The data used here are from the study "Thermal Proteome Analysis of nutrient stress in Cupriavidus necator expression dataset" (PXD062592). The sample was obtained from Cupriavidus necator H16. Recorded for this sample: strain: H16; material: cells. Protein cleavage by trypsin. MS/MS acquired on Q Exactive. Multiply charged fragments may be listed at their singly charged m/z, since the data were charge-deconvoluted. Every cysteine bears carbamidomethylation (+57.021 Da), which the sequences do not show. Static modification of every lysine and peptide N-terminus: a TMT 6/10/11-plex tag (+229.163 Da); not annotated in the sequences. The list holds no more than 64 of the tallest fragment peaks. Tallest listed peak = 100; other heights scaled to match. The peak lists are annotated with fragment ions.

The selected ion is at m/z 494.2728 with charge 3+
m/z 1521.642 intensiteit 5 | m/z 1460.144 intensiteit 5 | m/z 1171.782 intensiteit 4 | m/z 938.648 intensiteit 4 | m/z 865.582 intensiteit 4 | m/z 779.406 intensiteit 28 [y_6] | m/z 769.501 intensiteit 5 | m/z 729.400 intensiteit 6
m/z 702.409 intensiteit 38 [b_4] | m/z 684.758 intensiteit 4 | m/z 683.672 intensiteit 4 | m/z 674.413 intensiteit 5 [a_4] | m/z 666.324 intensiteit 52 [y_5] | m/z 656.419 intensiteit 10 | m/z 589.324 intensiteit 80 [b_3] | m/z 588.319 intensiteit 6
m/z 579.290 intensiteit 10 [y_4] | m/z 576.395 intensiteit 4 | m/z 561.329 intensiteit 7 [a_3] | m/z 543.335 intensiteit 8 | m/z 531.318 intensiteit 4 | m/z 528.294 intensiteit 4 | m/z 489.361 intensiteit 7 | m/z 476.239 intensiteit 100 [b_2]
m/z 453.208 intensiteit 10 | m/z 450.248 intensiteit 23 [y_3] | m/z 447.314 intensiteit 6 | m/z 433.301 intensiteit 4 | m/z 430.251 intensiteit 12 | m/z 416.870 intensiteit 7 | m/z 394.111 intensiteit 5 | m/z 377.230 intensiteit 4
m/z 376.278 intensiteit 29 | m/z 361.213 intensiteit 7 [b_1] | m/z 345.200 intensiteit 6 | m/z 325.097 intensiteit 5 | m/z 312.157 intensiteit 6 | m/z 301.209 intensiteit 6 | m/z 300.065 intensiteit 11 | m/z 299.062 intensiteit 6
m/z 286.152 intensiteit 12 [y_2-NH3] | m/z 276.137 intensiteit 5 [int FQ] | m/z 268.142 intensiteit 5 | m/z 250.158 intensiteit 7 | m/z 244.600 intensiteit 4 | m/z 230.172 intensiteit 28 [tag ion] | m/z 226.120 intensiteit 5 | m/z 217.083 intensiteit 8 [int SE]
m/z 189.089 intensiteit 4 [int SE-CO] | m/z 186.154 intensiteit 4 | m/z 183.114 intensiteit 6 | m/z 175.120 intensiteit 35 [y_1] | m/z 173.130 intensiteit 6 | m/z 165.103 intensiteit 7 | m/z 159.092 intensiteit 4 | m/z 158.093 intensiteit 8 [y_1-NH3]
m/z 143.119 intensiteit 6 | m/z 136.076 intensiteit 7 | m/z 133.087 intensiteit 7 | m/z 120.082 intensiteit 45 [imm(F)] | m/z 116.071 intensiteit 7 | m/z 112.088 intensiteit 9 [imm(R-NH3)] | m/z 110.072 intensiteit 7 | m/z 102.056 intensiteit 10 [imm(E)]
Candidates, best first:
#1 MDLILSEFQR	0.99
PTMs: only the fixed ones
Molecular formula: C63[13C]4H110N15[15N]O19S
Precursor mass error: +0.5 ppm
Matched intensity: 65%
Backbone bonds with an ion: 8 of 9
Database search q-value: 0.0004
From protein: Hypothetical membrane associated protein (H16_A2492, Q0K8U1)
Organism: Cupriavidus necator
Observed mass: 1479.797 Da
Stretches of unproven order: F8-Q9